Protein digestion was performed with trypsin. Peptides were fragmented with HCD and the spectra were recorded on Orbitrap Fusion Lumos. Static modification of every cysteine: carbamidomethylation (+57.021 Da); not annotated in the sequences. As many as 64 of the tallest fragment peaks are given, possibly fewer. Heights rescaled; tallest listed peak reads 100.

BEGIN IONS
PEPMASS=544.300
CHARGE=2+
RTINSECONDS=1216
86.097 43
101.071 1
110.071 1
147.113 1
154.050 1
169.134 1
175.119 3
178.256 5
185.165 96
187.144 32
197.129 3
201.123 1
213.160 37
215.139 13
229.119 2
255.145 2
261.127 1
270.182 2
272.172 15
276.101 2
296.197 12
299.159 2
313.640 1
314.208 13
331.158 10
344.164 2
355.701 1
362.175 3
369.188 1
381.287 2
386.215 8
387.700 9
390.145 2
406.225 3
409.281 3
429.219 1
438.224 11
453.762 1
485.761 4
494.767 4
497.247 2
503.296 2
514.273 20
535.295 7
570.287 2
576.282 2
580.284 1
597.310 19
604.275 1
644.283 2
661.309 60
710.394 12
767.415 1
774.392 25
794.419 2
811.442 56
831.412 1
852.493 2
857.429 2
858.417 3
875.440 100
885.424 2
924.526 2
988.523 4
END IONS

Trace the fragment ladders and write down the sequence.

Precursor at m/z 544.300 and 2+, hence neutral mass 1086.585 Da.

The y-ion series, read from the C-terminus, with a start of 19.018 (water plus a proton):
y1 175.119: +156.101 = R
y2 272.172: +97.053 = P
y3 386.215: +114.043 = N
y4 514.273: +128.058 = Q
y5 661.309: +147.036 = M(+15.99)
y6 774.392: +113.083 = L/I
y7 875.440: +101.048 = T
y8 988.523: +113.083 = L/I
Whole peptide (MH+) minus the last y ion: 99.07 = V

In the b series, reading runs from the N-terminus and begins at a proton (1.007):
b2 213.160: +212.153 = a gap, perhaps L/I + V
b3 314.208: +101.048 = T

Match = VITIM(+15.99)QNPR, mass (calc.) = 1086.586 Da. Telling L from I takes more than these masses.

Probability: 0.99
Fragment assignments: y7 875.440, a2 185.165, y5 661.309, y7-CH4SO 811.442, Imm-L/I 86.097, b2 213.160, int(IT-CO) 187.144, y6 774.392, y4 514.273, y5-CH4SO 597.310, y2 272.172, b3 314.208, int(IT) 215.139, y6-CH4SO 710.394, b3-H2O 296.197, y7(2+) 438.224, y5(2+) 331.158, y6(2+) 387.700, y3 386.215, precursor-H2O(2+) 535.295, y8 988.523, y8(2+) 494.767, y8-H2O(2+) 485.761, b4-H2O 409.281, y7-CH4SO(2+) 406.225, y1 175.119, int(TIM(+15.99)) 362.175, y7-NH3 858.417, int(IT-H2O) 197.129, y5-NH3 644.283, y4-NH3 497.247, y7-H2O 857.429, y8-CH4SO 924.526, y2-NH3 255.145, y5-CH4SO(2+) 299.159, int(M(+15.99)QN) 390.145, int(M(+15.99)Q) 276.101, int(TIM(+15.99)-H2O) 344.164, y3-NH3 369.188, y7-H2O(2+) 429.219, y6-CH4SO(2+) 355.701, Imm-Q 101.071, int(IM(+15.99)) 261.127